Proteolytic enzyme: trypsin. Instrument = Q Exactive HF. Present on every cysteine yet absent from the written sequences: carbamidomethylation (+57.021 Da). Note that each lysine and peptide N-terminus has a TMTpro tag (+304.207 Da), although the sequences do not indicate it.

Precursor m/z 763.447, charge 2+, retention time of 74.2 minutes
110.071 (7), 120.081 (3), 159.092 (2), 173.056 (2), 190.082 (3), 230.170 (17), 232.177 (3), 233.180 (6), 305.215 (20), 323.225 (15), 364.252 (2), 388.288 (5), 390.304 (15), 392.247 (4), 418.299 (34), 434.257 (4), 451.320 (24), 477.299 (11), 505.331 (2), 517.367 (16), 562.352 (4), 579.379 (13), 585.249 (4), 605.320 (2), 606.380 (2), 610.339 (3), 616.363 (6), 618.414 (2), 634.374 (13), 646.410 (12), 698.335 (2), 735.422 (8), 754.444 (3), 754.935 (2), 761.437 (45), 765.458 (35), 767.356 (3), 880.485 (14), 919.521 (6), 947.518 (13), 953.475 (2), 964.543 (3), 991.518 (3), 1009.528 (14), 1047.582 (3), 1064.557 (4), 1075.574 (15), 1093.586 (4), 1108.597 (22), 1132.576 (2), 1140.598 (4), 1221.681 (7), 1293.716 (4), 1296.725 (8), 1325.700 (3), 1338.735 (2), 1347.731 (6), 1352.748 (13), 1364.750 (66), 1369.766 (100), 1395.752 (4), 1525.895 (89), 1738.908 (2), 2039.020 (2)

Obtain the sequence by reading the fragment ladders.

The precursor at m/z 763.447 with charge 2+ has a neutral mass of 1524.879 Da.

y ions, from the C-terminus, starting at water plus a proton (19.018):
y1 451.320: +432.302 = K(+304.21)
y2 579.379: +128.059 = Q
y3 765.458: +186.079 = W
y4 880.485: +115.027 = D
y5 1009.528: +129.043 = E
y6 1108.597: +99.069 = V
Last y ion to whole peptide (MH+): 417.29 = L/I with the terminal +304.21

b ladder (N-terminus first), start = proton (1.007):
b1 418.299: +417.292 = L/I with the terminal +304.21
b2 517.367: +99.068 = V
b3 646.410: +129.043 = E
b4 761.437: +115.027 = D
b5 947.518: +186.081 = W
b6 1075.574: +128.056 = Q
Interval from the last b ion to the full peptide (MH+ less H2O): 432.30 = K(+304.21)

IVEDWQK matches; calculated mass 1524.880 Da. The masses do not tell L from I, so that choice is not read from the ladders.

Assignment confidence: 99%
Identified fragments: 1525.895 precursor, 761.437 b4, 765.458 y3, 418.299 b1, 451.320 y1, 1108.597 y6, 305.215 tag ion, 517.367 b2, 1075.574 b6, 390.304 a1, 1009.528 y5, 880.485 y4, 947.518 b5, 579.379 y2, 646.410 b3, 919.521 a5, 562.352 y2-NH3, 1047.582 a6, 991.518 y5-H2O, 754.444 precursor-H2O++, 159.092 imm. W, 618.414 a3, 754.935 precursor-NH3++